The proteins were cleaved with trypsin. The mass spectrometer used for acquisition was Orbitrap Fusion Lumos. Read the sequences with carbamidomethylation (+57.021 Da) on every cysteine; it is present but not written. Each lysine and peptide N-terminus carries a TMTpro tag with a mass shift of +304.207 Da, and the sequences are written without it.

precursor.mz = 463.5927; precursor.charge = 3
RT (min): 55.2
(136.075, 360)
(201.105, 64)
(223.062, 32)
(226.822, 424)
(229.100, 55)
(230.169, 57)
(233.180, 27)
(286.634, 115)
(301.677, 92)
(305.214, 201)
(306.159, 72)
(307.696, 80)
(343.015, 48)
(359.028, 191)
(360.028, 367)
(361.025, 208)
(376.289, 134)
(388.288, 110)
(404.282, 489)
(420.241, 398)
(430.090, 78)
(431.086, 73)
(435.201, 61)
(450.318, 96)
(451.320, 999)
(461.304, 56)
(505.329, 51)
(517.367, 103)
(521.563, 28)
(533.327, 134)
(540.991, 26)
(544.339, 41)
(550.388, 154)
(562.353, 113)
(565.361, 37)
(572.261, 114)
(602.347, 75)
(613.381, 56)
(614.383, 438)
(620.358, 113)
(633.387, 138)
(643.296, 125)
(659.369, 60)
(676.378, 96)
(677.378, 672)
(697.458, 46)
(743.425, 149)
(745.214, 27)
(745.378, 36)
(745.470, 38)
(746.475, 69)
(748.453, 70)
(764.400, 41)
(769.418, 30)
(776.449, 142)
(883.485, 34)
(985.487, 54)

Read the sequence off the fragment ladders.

The precursor at m/z 463.5927 with charge 3+ has a neutral mass of 1387.756 Da.

For the y series, read from the C-terminus and start from water plus a proton (19.018):
y2 306.159: +287.141 = a gap (could be M + R, or T + W, in either order)
y3 435.201: +129.042 = E
y4 572.261: +137.060 = H
y5 643.296: +71.035 = A
y(n) 985.487: +342.191 = a gap (could be R + W, in either order)
The gap from the last y ion to the whole peptide (MH+) is 403.28, which corresponds to V with the terminal +304.21

For the b series, read from the N-terminus and start from a proton (1.007):
b1 404.282: +403.275 = V with the terminal +304.21
b3 562.353: +158.071 = a gap (could be A + S, or G + T, in either order)
b4 633.387: +71.034 = A
b5 746.475: +113.088 = L/I

The steps fix V(158.071 Da)ALAHE(287.141 Da), where a mass stands for residues that they leave open. L stands for leucine or isoleucine, which have the same mass.

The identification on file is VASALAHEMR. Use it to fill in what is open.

158.071: AS, 158.069 by calculation
287.141: MR, 287.142 by calculation
Whole peptide: calculated 1387.757 Da, measured 1387.756.

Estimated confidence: 99%
Interpreted peaks: 306.159 = y2, 435.201 = y3, 572.261 = y4, 286.634 = y4(2+), 643.296 = y5, 985.487 = y9, 404.282 = b1, 562.353 = b3, 633.387 = b4, 746.475 = b5, 544.339 = b3-H2O, 376.289 = a1, 305.214 = intact tag